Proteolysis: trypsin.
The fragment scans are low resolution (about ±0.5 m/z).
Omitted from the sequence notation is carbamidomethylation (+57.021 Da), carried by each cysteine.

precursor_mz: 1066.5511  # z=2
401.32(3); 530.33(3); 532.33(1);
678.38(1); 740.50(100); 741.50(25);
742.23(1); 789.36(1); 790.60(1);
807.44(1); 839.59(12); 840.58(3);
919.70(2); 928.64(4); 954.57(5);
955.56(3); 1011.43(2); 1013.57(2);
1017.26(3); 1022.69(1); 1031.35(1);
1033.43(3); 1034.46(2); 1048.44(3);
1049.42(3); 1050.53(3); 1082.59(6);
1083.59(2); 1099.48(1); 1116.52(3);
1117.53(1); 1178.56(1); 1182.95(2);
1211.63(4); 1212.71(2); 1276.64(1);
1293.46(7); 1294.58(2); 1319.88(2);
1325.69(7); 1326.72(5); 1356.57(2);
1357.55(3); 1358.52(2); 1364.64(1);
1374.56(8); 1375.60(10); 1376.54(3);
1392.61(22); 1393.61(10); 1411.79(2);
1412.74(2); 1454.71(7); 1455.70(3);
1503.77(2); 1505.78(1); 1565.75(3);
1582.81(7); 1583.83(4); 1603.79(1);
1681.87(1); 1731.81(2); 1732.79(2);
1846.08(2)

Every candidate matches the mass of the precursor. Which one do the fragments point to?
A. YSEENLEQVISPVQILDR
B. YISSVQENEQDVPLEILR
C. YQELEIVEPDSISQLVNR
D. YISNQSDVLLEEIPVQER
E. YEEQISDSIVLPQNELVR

Select B (YISSVQENEQDVPLEILR).

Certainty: near certain, 99%
Matched peaks:
m/z 401.32: y3
m/z 530.33: y4
m/z 740.50: y6
m/z 839.59: y7
m/z 954.57: y8
m/z 1082.59: y9
m/z 1211.63: y10
m/z 1325.69: y11
m/z 1454.71: y12
m/z 1582.81: y13
m/z 928.64: y16²⁺
m/z 678.38: b6
m/z 1178.56: b10
m/z 1293.46: b11
m/z 1392.61: b12
m/z 1731.81: b15
m/z 1565.75: y13-NH3
m/z 789.36: b7-H2O
m/z 1033.43: b9-NH3
m/z 1374.56: b12-H2O
m/z 1375.60: b12-NH3
m/z 741.50: y6 iso1
m/z 840.58: y7 iso1
m/z 955.56: y8 iso1
m/z 1034.46: b9-NH3 iso1
m/z 1083.59: y9 iso1
m/z 1212.71: y10 iso1
m/z 1294.58: b11 iso1
m/z 1326.72: y11 iso1
m/z 1376.54: b12-NH3 iso1
m/z 1393.61: b12 iso1
m/z 1455.70: y12 iso1
m/z 1583.83: y13 iso1
m/z 1732.79: b15 iso1